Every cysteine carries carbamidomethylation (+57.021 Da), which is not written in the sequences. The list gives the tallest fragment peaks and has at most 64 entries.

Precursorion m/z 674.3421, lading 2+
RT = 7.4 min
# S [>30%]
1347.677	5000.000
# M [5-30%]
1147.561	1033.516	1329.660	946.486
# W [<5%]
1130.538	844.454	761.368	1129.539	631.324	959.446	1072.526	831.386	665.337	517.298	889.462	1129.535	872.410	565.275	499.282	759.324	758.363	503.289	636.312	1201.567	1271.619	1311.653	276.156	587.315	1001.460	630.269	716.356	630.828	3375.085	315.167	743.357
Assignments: y2 +EK 276.156; y4 +QI 517.298; y6 +ED 761.368; y7 +K 889.462; y8 +G 946.486; y9 +S 1033.516; y10 +N 1147.561; y11^2 +I 630.828; b3 +SIN 315.167; b6 +SGK 587.315; b7 +E 716.356; b8 +D 831.386; b9 +Q 959.446; b10 +I 1072.526; b11 +E 1201.567; y4-H2O 499.282; y6-H2O 743.357; y10-H2O 1129.539; y10-NH3 1130.538; y10-H2O^2 565.275; precursor-H2O^2 665.337; precursor 1347.677
Possible sequences:
- SINSGKEDQIEK, 0.99
Elemental formula: C55H94N16O23 | Matched intensity: 71% | Backbone bonds with an ion: 11 of 11 | Stretches of unproven order: none

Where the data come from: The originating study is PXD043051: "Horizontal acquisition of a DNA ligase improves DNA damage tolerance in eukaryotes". Sample organism: Adineta vaga. Experimental condition: material: whole animal soluble protein extract. Proteolysis was carried out with trypsin. Mass spectrometer: timsTOF Pro.